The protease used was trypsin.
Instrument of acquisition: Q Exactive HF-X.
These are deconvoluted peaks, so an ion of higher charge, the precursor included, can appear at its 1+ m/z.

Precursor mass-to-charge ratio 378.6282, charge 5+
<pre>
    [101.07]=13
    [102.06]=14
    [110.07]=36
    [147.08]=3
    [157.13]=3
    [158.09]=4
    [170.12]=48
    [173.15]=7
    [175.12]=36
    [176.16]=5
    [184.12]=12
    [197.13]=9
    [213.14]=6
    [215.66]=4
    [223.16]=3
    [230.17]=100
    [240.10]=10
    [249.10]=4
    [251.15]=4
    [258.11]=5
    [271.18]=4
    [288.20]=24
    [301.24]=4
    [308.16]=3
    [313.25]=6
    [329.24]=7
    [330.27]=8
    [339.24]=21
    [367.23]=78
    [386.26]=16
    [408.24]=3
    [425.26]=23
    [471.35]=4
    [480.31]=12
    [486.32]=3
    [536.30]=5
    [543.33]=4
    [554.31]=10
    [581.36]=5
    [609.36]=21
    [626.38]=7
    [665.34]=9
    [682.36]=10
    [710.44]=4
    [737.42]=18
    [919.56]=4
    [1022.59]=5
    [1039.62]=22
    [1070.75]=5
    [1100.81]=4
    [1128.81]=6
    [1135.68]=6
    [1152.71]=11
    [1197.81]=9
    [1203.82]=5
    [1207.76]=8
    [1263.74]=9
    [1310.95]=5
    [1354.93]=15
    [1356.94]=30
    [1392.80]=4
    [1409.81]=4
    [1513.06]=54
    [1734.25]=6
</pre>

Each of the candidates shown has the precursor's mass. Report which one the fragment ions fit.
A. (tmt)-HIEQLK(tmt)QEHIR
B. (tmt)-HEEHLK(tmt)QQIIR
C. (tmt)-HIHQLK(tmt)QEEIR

A

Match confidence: confident, 99%
Fragment annotation:
immonium Q 101.07
immonium E 102.06
immonium H 110.07
y1-NH3 158.09
y1 175.12
b1^2 184.12
y3^2 213.14
int HI-CO 223.16
cleaved tag 230.17
int EQ-H2O 240.10
int HI 251.15
int EQ 258.11
y2-NH3 271.18
y2 288.20
a1 339.24
b1 367.23
y3-NH3 408.24
y3 425.26
int LK(tmt) 471.35
b2 480.31
int K(tmt)Q 486.32
y4-H2O 536.30
y4 554.31
a3 581.36
b3 609.36
y5-NH3 665.34
y5 682.36
b4 737.42
y6-NH3 1022.59
y6 1039.62
y7-NH3 1135.68
y7 1152.71
b6 1207.76
y8-NH3 1263.74
y9 1409.81